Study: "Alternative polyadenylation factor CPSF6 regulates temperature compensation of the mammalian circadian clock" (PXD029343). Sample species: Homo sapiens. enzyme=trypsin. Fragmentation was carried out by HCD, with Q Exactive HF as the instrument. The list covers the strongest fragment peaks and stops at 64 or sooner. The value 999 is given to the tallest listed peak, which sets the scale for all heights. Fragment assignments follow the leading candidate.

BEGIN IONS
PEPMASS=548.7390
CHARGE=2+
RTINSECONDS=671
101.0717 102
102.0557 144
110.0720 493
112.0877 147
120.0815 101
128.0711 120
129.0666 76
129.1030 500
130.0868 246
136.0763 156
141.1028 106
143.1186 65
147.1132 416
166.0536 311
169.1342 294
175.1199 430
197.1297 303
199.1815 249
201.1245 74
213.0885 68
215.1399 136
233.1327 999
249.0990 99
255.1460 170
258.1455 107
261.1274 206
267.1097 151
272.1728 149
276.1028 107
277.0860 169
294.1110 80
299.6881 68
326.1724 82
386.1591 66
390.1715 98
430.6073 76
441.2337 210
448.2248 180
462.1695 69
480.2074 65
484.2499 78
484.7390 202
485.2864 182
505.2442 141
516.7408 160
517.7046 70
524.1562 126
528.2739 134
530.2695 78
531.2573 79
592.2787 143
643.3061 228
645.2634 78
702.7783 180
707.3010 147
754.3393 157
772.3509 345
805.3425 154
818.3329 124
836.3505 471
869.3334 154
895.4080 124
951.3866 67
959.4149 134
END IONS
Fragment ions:
y1: 147.11
y4: 448.22
y5: 505.24
y6: 592.28
y7: 707.30
y8: 836.35
b2: 261.13
b3: 390.17
y1-H2O: 129.10
y1-NH3: 130.09
y7-CH4SO: 643.31
y8-CH4SO: 772.35
y8-H2O: 818.33
b2-CH4SO: 197.13
b3-CH4SO: 326.17
a2: 233.13
prec-CH4SO++: 516.74
Imm-E: 102.06
Best match: M[Oxidation]IEDSGPGM[Oxidation]K - very strong, 99%
Modifications: oxidation on M1 and oxidation on M9
Formula: C43H73N11O18S2
Precursor error: +5.3 ppm
Intensity explained: 43%
Source protein: Vacuolar protein sorting-associated protein 45 (VPS45, Q9NRW7)
Taxon: Homo sapiens
Residues the ladder does not order: M1-I2, P7-M9